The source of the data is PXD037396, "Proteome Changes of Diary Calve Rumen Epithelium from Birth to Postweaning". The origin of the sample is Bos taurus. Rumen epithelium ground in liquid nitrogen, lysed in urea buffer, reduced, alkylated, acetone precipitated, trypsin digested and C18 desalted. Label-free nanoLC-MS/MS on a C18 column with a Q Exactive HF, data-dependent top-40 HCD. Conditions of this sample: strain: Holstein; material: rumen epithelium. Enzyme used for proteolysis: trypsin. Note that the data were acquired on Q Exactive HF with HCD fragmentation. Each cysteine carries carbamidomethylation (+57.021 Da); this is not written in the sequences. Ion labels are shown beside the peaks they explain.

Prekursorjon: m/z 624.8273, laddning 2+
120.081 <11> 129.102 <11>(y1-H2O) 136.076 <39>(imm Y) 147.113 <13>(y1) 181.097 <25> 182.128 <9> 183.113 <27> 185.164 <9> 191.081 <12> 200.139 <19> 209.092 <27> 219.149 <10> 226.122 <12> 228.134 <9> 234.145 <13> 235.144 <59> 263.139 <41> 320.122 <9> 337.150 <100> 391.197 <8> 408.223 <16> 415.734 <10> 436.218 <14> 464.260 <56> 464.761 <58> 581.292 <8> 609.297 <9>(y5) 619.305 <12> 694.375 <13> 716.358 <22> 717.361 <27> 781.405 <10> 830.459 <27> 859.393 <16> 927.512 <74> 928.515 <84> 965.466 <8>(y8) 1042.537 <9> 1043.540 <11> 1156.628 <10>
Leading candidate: IGLNELYNGQK
Reliability: 90%
Modified residues: none; Calculated monoisotopic mass: 1247.6510 Da; Precursor mass error: -8.8 ppm; Intensity explained: 8%; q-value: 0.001